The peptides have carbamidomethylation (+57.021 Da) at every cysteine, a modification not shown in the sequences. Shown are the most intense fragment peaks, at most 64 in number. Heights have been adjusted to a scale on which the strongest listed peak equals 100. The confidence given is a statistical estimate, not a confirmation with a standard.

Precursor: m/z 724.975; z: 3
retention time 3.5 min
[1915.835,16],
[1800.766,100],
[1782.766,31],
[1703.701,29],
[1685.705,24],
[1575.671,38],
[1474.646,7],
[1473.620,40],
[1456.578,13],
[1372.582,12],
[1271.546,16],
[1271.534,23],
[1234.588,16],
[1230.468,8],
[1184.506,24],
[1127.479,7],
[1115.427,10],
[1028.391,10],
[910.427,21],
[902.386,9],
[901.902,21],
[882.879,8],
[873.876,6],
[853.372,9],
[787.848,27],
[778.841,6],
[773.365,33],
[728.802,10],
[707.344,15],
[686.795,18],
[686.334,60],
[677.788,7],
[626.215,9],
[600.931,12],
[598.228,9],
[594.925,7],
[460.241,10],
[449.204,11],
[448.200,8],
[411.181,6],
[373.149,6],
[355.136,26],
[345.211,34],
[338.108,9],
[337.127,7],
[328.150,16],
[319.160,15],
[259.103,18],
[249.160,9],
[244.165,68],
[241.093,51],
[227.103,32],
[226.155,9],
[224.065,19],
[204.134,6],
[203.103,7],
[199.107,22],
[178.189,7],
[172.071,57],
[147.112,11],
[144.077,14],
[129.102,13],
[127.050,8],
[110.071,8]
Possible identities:
#1 NGSNPETTTSGGCHSPEDTPK - 99%
Calculated mass: 2171.9026 Da
Matched intensity: 74%
Order not fixed by the main ion series: N1-G2, G12-C13, P16-E17
Peaks accounted for: 147.112 (y1) | 244.165 (y2) | 345.211 (y3) | 460.241 (y4) | 686.334 (y6) | 773.365 (y7) | 910.427 (y8) | 1127.479 (y10) | 1184.506 (y11) | 1271.534 (y12) | 1372.582 (y13) | 686.795 (y13++) | 1473.620 (y14) | 787.848 (y15++) | 1703.701 (y16) | 1800.766 (y17) | 172.071 (b2) | 259.103 (b3) | 373.149 (b4) | 902.386 (b9) | 129.102 (y1-H2O) | 226.155 (y2-H2O) | 677.788 (y13-H2O++) | 1456.578 (y14-NH3) | 728.802 (y14-NH3++) | 778.841 (y15-H2O++) | 1685.705 (y16-H2O) | 1782.766 (y17-H2O) | 241.093 (b3-H2O) | 355.136 (b4-H2O) | 144.077 (a2) | 199.107 (internal TP) | 203.103 (internal TT) | 227.103 (internal PE) | 328.150 (internal PET) | 110.071 (Imm-H)

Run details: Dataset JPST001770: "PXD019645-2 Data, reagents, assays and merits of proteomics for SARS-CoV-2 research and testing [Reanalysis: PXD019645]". The peptides result from digestion with trypsin. Run on Orbitrap Fusion Lumos.